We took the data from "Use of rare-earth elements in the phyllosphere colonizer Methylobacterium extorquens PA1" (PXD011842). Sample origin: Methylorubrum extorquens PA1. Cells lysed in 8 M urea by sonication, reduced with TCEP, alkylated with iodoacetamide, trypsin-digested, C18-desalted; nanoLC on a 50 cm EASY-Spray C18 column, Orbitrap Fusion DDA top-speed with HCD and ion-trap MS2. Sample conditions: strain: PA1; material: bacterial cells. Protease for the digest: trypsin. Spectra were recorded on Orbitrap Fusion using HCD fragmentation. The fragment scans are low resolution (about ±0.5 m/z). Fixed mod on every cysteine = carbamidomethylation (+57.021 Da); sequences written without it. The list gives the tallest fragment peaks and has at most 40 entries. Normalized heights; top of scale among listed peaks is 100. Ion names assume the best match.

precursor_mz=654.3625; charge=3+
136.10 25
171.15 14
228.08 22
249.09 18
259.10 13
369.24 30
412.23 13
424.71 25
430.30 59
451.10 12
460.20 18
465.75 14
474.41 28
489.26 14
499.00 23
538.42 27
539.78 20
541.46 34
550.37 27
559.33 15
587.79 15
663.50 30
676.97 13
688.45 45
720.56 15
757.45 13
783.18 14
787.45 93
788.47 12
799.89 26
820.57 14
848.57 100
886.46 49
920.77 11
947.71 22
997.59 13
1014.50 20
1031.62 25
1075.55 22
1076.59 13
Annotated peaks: y4+ = 430.30 | y5+ = 559.33 | y6+ = 688.45 | y7+ = 787.45 | y8+ = 886.46 | y9+ = 1014.50 | b4+ = 451.10 | b5+ = 550.37 | b6+ = 663.50 | b7+ = 720.56 | b8+ = 848.57 | b8++ = 424.71 | b9+ = 947.71 | b9++ = 474.41 | b10+ = 1075.55 | b10++ = 538.42 | b11++ = 587.79 | y4-H2O+ = 412.23 | y9-NH3+ = 997.59 | y9-H2O++ = 499.00 | b14-H2O++ = 757.45 | a2+ = 171.15 | a8+ = 820.57 | y7+ iso1 = 788.47 | b10+ iso1 = 1076.59
Ranked matches:
* VVDHVLGQVQVVEEPVSK (prob. 99%)
Monoisotopic mass: 1960.0629 Da
Mass error: +1.4 ppm
Intensity explained: 71%
Species: Methylorubrum extorquens
Order not fixed by the main ion series: V1-H4, P15-K18